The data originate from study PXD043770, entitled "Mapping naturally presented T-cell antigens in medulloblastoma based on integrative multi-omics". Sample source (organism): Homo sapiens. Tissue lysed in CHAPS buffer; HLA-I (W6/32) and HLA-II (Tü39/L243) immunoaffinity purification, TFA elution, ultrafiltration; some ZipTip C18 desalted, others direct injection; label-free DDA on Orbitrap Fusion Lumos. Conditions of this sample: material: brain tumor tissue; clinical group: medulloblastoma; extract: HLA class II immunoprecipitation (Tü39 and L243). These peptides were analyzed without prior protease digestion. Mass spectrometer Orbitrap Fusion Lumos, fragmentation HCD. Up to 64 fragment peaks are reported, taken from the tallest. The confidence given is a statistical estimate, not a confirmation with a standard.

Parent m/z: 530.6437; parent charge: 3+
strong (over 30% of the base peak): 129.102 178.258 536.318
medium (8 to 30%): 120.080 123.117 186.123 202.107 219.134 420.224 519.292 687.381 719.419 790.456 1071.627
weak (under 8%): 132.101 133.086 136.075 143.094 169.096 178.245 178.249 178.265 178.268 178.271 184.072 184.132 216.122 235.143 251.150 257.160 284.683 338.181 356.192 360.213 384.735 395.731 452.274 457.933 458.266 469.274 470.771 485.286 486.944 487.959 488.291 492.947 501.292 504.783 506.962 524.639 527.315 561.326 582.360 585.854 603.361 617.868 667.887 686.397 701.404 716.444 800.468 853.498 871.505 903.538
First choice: AGKYVPAIAHLIHSL
Probability correct: 0.99
Modified residues: none
Bonds covered: 13 of 14
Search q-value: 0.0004
Organism: Homo sapiens
Order not shown by the fragments: P6-A7
Explained peaks: b3-H2O++ (120.080), y1+ (132.101), imm. Y (136.075), internal PA (169.096), internal GK (186.123), y2+ (219.134), y4++ (235.143), internal HL (251.150), b3+ (257.160), y3-H2O+ (338.181), y3+ (356.192), y6++ (360.213), y7++ (395.731), b4+ (420.224), y8++ (452.274), y4+ (469.274), y13+++ (487.959), internal HLIH (501.292), b10++ (504.783), y14+++ (506.962), b5+ (519.292), p-H2O+++ (524.639), y10-H2O++ (527.315), y10++ (536.318), b11++ (561.326), y5+ (582.360), y11++ (585.854), internal PAIAHL (603.361), b12++ (617.868), b13++ (686.397), b7+ (687.381), y6-H2O+ (701.404), y6+ (719.419), y7+ (790.456), b8+ (800.468), b9-H2O+ (853.498), b9+ (871.505), y8+ (903.538), y10+ (1071.627)